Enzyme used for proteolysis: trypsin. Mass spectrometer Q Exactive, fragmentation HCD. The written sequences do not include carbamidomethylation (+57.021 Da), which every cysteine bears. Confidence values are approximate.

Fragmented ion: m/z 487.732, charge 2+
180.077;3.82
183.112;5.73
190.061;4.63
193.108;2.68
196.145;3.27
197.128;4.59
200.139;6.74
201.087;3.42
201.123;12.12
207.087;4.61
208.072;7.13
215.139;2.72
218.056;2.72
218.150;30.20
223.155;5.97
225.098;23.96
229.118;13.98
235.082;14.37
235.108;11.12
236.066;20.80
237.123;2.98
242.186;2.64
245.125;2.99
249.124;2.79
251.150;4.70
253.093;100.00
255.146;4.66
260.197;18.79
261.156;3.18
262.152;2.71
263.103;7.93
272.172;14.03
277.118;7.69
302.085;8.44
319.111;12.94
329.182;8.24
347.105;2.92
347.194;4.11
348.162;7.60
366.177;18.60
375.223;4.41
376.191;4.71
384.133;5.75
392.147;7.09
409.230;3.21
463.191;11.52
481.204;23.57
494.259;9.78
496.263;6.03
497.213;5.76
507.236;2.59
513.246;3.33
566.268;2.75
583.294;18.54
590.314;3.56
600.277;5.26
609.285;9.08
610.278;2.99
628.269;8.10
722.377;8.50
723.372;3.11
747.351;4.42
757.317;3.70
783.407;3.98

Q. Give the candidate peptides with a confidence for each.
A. DHIDFEAK
Confidence: 99%

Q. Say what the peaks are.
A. 253.09: b2+; 218.15: y2+; 225.10: a2+; 481.20: b4+; 366.18: b3+; 235.08: b2-H2O+; 229.12: int. ID; 201.12: y2-NH3+; 463.19: b4-H2O+; 235.11: int. DF-CO; 494.26: y4+; 609.29: y5+; 722.38: y6+; 329.18: y3-H2O+; 628.27: b5+; 263.10: int. DF; 277.12: int. FE; 348.16: b3-H2O+; 392.15: int. DFE; 200.14: y2-H2O+; 223.16: int. HI-CO; 600.28: a5+; 251.15: int. HI; 347.19: y3+; 757.32: b6+; 201.09: int. EA; 513.25: int. HIDF; 249.12: int. FE-CO

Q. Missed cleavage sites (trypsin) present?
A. There are none.

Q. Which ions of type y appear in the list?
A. y2, y3, y4, y5 and y6.